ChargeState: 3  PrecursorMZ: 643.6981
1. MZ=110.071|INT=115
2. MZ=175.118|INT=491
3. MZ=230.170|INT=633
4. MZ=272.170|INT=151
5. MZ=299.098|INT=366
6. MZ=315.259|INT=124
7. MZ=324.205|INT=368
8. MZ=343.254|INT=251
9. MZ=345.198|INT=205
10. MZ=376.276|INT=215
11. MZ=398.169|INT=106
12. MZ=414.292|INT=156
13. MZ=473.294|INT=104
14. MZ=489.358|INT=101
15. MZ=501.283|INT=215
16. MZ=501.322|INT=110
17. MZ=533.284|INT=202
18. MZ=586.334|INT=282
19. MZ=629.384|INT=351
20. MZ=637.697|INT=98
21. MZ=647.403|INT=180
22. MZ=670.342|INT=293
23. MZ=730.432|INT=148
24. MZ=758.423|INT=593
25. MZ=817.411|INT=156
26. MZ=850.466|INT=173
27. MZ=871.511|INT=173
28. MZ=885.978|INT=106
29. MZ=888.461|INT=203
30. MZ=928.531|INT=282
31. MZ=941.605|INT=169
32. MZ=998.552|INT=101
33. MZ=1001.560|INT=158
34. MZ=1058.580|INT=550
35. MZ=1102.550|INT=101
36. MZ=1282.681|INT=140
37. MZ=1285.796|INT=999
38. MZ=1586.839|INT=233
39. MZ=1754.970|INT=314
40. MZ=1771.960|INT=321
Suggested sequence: [+229.1629]-LASQELGPAADK[+229.1629]DR
Estimated probability: 0.99
Theoretical neutral mass: 1928.0733 Da
Mass error: -0.4 ppm
Bond coverage: 9 of 13
Residues the ladder does not order: P8-D11, K12-D13
Fragment ions: 175.118 y1, 647.403 y3, 324.205 y3^2, 1001.560 y7, 501.283 y7^2, 1058.580 y8, 586.334 y9^2, 1586.839 y13, 343.254 b1, 414.292 b2, 501.322 b3, 629.384 b4, 758.423 b5, 871.511 b6, 928.531 b7, 1282.681 b11, 1754.970 b13, 315.259 a1, 730.432 a5, 637.697 prec-H2O^3, 473.294 internal DK[+229.1629], 230.170 tag ion

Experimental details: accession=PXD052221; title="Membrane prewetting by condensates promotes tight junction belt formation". The sample was taken from Canis lupus familiaris. Sample conditions: strain: MDCK-II. Enzymatic digestion was performed using trypsin. Acquisition instrument: Orbitrap Fusion Lumos.